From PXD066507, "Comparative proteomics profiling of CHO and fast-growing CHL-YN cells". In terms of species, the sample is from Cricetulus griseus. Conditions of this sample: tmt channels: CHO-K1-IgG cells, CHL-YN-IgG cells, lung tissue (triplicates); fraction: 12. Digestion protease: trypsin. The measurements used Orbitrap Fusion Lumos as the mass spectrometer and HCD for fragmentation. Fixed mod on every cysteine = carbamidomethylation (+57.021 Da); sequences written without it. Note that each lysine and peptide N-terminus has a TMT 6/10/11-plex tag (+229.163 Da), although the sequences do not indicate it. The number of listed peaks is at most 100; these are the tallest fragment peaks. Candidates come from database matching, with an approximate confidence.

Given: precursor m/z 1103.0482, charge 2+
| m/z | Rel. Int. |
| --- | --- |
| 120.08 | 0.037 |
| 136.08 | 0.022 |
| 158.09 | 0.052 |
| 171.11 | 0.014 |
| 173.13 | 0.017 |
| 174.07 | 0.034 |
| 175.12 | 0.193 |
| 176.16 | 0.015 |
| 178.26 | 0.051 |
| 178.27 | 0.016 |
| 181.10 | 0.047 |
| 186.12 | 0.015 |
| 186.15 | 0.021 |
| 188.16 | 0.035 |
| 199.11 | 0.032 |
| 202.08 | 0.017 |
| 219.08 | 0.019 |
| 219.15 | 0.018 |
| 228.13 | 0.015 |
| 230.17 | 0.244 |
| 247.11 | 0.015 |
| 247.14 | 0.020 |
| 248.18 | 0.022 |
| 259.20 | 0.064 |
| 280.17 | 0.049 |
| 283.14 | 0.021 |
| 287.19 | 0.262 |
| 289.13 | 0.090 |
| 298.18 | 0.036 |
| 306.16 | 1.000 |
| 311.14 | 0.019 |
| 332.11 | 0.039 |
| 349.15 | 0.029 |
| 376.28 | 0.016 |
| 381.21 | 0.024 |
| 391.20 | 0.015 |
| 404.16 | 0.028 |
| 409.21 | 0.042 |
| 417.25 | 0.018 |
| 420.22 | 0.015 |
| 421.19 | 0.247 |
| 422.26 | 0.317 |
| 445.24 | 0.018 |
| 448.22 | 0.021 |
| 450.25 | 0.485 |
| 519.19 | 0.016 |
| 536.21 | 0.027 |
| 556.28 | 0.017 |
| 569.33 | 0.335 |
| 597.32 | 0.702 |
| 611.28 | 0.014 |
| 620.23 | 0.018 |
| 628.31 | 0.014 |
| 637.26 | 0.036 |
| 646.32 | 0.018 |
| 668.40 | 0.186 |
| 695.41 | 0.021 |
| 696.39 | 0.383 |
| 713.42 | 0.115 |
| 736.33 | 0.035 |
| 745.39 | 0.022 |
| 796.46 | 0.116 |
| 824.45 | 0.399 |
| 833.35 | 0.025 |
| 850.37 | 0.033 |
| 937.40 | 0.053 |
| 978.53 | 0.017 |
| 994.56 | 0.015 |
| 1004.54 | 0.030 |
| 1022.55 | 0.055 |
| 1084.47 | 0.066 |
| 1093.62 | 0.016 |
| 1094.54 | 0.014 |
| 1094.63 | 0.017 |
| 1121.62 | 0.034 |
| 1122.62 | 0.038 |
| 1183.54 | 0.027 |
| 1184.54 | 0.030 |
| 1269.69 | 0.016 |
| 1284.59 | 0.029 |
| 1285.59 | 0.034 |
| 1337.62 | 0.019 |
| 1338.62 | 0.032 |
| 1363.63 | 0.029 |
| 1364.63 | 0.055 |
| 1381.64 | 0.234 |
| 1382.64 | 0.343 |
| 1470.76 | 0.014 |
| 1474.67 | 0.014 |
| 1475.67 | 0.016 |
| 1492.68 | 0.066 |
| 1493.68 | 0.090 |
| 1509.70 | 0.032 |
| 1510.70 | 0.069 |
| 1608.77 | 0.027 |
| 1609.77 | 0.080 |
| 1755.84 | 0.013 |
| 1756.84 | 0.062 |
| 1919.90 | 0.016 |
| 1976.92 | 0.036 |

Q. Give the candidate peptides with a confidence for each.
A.
  GYFVQPTVFSNVTDDMR, probability 0.99

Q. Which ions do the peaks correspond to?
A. 120.08: imm F; 136.08: imm Y; 158.09: y1-17; 171.11: internal PT-28; 175.12: y1; 181.10: internal PT-18; 199.11: internal PT; 202.08: internal SN; 219.15: internal FV-28; 228.13: internal VQ; 230.17: cleaved tag; 247.14: internal FV; 259.20: a1; 280.17: internal PTV-18; 283.14: internal YF-28; 287.19: b1; 289.13: y2-17; 298.18: internal PTV; 306.16: y2; 311.14: internal YF; 332.11: internal TDD; 349.15: internal FSN; 404.16: y3-17; 421.19: y3; 422.26: a2; 445.24: internal PTVF; 448.22: internal VFSN; 450.25: b2; 519.19: y4-17; 536.21: y4; 569.33: a3; 597.32: b3; 620.23: y5-17; 637.26: y5; 646.32: internal PTVFSN; 668.40: a4; 696.39: b4; 736.33: y6; 796.46: a5; 824.45: b5; 833.35: y7-17; 850.37: y7; 937.40: y8; 994.56: a7; 1004.54: b7-18; 1022.55: b7; 1084.47: y9; 1093.62: a8; 1094.54: precursor-17^2; 1094.63: a8 iso1; 1121.62: b8; 1122.62: b8 iso1; 1183.54: y10; 1184.54: y10 iso1; 1284.59: y11; 1285.59: y11 iso1; 1363.63: y12-18; 1381.64: y12; 1382.64: y12 iso1; 1492.68: y13-17; 1493.68: y13-17 iso1; 1509.70: y13; 1608.77: y14; 1755.84: y15

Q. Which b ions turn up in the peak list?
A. b1, b2, b3, b4, b5, b7 and b8.

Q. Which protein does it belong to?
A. aldehyde dehydrogenase (NAD(+)) (LOC100768367, A0A9J7FLM2), residues 406 to 422 (other genes whose proteins hold it: 8).

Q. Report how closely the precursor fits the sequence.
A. Calculation gives m/z 1103.0460, hence an error of +2.0 ppm.

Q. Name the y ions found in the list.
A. y1, y2, y3, y4, y5, y6, y7, y8, y9, y10, y11, y12, y13, y14 and y15.